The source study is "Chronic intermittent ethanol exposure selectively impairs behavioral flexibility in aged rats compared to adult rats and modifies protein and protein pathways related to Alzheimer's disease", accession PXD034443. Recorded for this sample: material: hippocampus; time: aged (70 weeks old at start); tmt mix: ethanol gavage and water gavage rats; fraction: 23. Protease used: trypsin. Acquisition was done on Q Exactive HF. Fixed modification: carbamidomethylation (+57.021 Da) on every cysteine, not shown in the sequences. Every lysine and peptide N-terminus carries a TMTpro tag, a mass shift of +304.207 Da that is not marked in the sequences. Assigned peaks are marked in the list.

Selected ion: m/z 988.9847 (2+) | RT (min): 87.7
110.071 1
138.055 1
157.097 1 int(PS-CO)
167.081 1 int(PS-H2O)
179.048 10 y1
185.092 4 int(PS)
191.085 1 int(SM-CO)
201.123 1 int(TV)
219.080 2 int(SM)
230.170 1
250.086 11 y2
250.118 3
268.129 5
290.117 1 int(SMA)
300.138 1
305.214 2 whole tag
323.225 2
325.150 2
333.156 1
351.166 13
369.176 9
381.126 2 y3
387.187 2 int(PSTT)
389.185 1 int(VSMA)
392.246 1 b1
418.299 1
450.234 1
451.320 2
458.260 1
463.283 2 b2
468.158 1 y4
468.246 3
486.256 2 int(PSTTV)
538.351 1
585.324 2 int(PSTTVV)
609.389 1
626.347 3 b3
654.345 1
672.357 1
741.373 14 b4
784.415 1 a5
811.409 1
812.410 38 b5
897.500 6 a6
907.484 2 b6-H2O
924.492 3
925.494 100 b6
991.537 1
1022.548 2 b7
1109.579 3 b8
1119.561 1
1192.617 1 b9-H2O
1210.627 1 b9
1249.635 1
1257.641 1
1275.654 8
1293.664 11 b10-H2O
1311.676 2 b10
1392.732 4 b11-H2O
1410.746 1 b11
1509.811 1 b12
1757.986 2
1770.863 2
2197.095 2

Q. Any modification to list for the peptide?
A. The answer is no.

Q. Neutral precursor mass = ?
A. 1975.955 Da. Working: subtract the proton mass 1.00728 from the m/z, then multiply by 2.

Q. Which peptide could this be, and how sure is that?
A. SAYDALPSTTVVSMAC (0.99)

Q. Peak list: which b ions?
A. b1, b2, b3, b4, b5, b6, b7, b8, b9, b10, b11 and b12.

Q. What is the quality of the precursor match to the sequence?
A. Calculation gives m/z 988.9851, hence an error of -0.4 ppm.

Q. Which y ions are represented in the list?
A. y1, y2, y3 and y4.